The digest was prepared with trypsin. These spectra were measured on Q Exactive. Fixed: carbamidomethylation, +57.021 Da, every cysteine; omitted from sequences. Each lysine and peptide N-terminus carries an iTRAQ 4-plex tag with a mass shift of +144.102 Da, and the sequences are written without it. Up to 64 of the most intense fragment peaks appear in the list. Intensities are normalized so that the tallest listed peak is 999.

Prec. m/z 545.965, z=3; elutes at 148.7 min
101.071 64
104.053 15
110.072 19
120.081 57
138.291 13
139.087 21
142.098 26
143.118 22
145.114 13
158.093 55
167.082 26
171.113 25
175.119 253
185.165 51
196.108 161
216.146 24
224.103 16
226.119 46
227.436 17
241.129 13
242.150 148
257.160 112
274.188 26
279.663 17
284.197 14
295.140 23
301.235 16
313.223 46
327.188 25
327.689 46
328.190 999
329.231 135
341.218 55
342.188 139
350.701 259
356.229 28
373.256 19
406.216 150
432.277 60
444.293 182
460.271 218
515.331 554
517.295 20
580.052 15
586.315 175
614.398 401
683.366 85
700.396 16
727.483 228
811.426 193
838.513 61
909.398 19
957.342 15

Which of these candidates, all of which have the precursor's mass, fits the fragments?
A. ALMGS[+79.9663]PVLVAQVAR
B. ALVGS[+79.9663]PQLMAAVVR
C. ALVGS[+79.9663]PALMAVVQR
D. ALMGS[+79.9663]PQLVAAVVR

Answer: D, ALMGS[+79.9663]PQLVAAVVR. Matched b and y ion counts: 5 for A, 7 for B, 3 for C and 12 for D.

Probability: 99%
Assigned peaks:
515.331 y5
614.398 y6
175.119 y1
727.483 y7
460.271 b3
811.426 b7-H3PO4
444.293 y4
586.315 b5-H3PO4
242.150 int QL
329.231 b2
257.160 y2-NH3
683.366 b6-H3PO4
101.071 imm. Q
838.513 y8-NH3
432.277 a3
158.093 y1-NH3
341.218 int QLV
226.119 int PQ
356.229 y3-NH3
274.188 y2
171.113 int VA
216.146 b1
143.118 int VA-CO
517.295 b4
909.398 b7
373.256 y3
301.235 a2
104.053 imm. M
284.197 int LVA